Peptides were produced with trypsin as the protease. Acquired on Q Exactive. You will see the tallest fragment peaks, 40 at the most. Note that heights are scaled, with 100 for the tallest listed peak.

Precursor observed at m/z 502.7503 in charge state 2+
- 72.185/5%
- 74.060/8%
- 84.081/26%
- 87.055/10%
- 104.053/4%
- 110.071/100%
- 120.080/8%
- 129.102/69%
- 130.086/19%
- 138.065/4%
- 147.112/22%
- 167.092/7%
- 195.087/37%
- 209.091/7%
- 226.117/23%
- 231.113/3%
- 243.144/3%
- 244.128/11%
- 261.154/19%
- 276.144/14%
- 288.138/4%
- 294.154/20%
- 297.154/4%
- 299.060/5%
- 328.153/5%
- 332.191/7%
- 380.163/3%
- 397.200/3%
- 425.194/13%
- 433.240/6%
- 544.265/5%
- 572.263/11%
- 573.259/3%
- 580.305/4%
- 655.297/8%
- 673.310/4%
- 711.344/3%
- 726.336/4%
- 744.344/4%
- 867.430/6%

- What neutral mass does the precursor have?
  Using (m/z − 1.00728) × 2, the mass is 1003.486 Da.

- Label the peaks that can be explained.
  147.112 y1, 261.154 y2, 332.191 y3, 433.240 y4, 580.305 y5, 711.344 y6, 867.430 y8, 195.087 b2, 294.154 b3, 425.194 b4, 572.263 b5, 673.310 b6, 744.344 b7, 129.102 y1-H2O, 130.086 y1-NH3, 243.144 y2-H2O, 244.128 y2-NH3, 397.200 y7-NH3²⁺, 276.144 b3-H2O, 655.297 b6-H2O, 328.153 b6-H2O²⁺, 726.336 b7-H2O, 167.092 a2, 544.265 a5, 231.113 int. VM, 288.138 int. GVM, 380.163 int. MFT, 74.060 immonium T, 84.081 immonium K-NH3, 87.055 immonium N, 104.053 immonium M, 110.071 immonium H, 120.080 immonium F

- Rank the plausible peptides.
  {"HGVMFTANK": "high, 99%"}

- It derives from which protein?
  Putative octaheme cytochrome c (NITMOv2_1281, A0A0K2GA08), residues 249 to 257.